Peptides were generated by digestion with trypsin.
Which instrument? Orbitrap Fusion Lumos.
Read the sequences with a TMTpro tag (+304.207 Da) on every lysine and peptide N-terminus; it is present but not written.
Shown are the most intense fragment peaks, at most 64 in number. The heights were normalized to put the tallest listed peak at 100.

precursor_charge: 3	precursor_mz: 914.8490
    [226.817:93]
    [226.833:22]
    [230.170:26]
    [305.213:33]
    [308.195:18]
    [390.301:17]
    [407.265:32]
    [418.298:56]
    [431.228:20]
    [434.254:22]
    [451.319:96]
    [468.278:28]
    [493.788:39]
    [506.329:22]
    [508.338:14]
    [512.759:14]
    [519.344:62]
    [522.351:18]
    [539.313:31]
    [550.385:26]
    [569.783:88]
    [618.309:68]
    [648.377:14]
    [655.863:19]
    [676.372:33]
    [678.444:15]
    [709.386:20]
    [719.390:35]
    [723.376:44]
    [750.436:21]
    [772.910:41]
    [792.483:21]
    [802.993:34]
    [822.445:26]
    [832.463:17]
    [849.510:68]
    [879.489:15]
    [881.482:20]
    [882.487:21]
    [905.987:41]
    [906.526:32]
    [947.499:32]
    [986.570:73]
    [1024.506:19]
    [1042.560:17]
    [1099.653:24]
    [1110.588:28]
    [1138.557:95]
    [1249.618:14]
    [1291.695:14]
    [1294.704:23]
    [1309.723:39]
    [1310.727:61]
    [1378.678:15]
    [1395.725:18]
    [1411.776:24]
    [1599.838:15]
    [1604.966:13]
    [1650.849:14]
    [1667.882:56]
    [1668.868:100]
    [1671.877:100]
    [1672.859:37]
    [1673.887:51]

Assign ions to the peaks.
451.319 y(1) +K
550.385 y(2) +V
678.444 y(3) +Q
792.483 y(4) +N
849.510 y(5) +G
986.570 y(6) +H
493.788 y(6)²⁺
1099.653 y(7) +I
1604.966 y(12)
802.993 y(12)²⁺
468.278 b(1) +Y
539.313 b(2) +A
676.372 b(3) +H
431.228 b(6)²⁺ +AGG
1024.506 b(7) +Y
512.759 b(7)²⁺
1138.557 b(8) +N
569.783 b(8)²⁺
618.309 b(9)²⁺ +P
723.376 b(11)²⁺ +PI
772.910 b(12)²⁺ +V
822.445 b(13)²⁺ +V
648.377 a(3)
308.195 internal PPI
407.265 internal PPIV
506.329 internal PPIVV
305.213 intact tag

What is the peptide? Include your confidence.
YAHAGGYNPPIVVIHGNQVK (prob. 0.99)

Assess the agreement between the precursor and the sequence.
Calc. m/z 914.8494, error -0.4 ppm.

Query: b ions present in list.
b1, b2, b3, b6, b7, b8, b9, b11, b12 and b13.

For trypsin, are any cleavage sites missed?
No.